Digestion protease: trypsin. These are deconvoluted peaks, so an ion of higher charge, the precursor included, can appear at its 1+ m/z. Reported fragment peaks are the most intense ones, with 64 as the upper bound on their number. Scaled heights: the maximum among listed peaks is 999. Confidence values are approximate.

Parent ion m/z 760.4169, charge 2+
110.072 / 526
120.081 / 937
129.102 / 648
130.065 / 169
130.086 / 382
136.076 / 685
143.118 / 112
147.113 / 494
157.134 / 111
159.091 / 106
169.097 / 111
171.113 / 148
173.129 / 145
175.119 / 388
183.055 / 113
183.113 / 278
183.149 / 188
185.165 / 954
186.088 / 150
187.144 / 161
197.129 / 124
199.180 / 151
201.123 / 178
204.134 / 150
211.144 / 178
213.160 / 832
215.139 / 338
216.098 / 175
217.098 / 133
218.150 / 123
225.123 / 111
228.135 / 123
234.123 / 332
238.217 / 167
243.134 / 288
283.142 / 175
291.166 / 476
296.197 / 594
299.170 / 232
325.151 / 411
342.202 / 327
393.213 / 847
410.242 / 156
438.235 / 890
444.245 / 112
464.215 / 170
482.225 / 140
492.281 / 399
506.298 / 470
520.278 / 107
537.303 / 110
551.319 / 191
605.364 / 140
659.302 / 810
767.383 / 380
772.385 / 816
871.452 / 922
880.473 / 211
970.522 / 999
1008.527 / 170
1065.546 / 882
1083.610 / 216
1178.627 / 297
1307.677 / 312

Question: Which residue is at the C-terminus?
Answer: Tyrosine [Y].

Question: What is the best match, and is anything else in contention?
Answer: VLELGQLFRPGQY (prob. 99%)

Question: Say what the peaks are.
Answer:
mz,ion
120.081,imm. F
136.076,imm. Y
185.165,a2
213.160,b2
283.142,PGQ internal
299.170,LGQ internal
342.202,b3
464.215,y4
767.383,y6
880.473,y7
1008.527,y8
1065.546,y9
1178.627,y10
1307.677,y11

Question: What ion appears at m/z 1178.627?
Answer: m/z 1178.627 corresponds to y10, i.e. the last 10 residues (LGQLFRPGQY), charge 1+.